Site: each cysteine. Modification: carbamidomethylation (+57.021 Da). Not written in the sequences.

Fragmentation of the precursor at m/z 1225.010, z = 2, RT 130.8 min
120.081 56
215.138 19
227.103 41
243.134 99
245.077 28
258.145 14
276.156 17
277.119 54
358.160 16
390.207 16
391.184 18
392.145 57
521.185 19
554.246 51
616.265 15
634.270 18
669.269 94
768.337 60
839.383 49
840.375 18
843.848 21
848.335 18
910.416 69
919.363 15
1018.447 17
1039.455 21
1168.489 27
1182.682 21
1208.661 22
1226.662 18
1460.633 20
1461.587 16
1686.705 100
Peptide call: LEFEDEPEYEEEAAVDYDEK (prob. 99%)
Cleavages seen: 14 of 19
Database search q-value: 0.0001
Order taken from the database: L1-E2, E4-D5, P7-E8, Y9-E10, E19-K20
Identified fragments:
120.081 56 F immonium
215.138 19 a2
227.103 41 int. EP
243.134 99 b2
245.077 28 int. ED
258.145 14 y2-H2O
276.156 17 y2
277.119 54 int. EF
358.160 16 unknown
390.207 16 b3
391.184 18 y3
392.145 57 int. FED
521.185 19 int. EFED
554.246 51 y4
616.265 15 b5-H2O
634.270 18 b5
669.269 94 y5
768.337 60 y6
839.383 49 y7
840.375 18 unknown
843.848 21 y14²⁺
848.335 18 unknown
910.416 69 y8
919.363 15 unknown
1018.447 17 unknown
1039.455 21 y9
1168.489 27 y10
1182.682 21 unknown
1208.661 22 unknown
1226.662 18 unknown
1460.633 20 y12
1461.587 16 unknown
1686.705 100 y14

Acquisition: Digestion: trypsin. Instrument: Q Exactive.